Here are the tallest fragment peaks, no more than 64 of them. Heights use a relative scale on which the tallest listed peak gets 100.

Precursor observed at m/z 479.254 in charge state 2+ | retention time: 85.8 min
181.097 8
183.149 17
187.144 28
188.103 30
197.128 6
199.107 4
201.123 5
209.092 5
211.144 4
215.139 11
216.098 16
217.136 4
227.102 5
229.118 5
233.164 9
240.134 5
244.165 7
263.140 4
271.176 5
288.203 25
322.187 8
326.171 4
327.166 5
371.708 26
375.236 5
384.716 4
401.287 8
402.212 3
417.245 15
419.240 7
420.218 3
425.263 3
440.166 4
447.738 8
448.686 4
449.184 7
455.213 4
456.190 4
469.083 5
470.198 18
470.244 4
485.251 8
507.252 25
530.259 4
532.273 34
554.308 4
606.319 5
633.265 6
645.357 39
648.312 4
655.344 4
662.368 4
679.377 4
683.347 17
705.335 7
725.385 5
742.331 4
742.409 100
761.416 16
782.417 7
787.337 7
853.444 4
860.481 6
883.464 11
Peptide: NTPLDELR
Conf.: 99%
Calculated mass: 956.4927 Da
Intensity explained: 52%
Protein match: DNA polymerase III, epsilon subunit (dnaQ, Q8KDK8)
Peak annotations:
181.097 8 TP-H2O internal
183.149 17 PL-CO internal
187.144 28 ?
188.103 30 a2
197.128 6 ?
199.107 4 TP internal
201.123 5 LD-CO internal
209.092 5 ?
211.144 4 PL internal
215.139 11 ?
216.098 16 b2
217.136 4 ?
227.102 5 ?
229.118 5 LD internal
233.164 9 ?
240.134 5 ?
244.165 7 ?
263.140 4 ?
271.176 5 y2-NH3
288.203 25 y2
322.187 8 ?
326.171 4 PLD internal
327.166 5 ?
371.708 26 y6 2+
375.236 5 ?
384.716 4 ?
401.287 8 ?
402.212 3 ?
417.245 15 y3
419.240 7 ?
420.218 3 ?
425.263 3 ?
440.166 4 ?
447.738 8 ?
448.686 4 ?
449.184 7 ?
455.213 4 PLDE internal
456.190 4 ?
469.083 5 ?
470.198 18 ?
470.244 4 precursor-H2O 2+
485.251 8 ?
507.252 25 ?
530.259 4 ?
532.273 34 y4
554.308 4 ?
606.319 5 ?
633.265 6 ?
645.357 39 y5
648.312 4 ?
655.344 4 ?
662.368 4 ?
679.377 4 ?
683.347 17 ?
705.335 7 ?
725.385 5 y6-NH3
742.331 4 ?
742.409 100 y6
761.416 16 ?
782.417 7 ?
787.337 7 ?
853.444 4 ?
860.481 6 ?
883.464 11 ?

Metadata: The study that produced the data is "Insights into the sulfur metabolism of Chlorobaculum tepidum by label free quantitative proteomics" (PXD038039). Sample organism: Chlorobaculum tepidum TLS. Sample details: material: whole cell lysate; time: 40 hours post incubation. Cleaved with trypsin. Precursor fragmentation: HCD.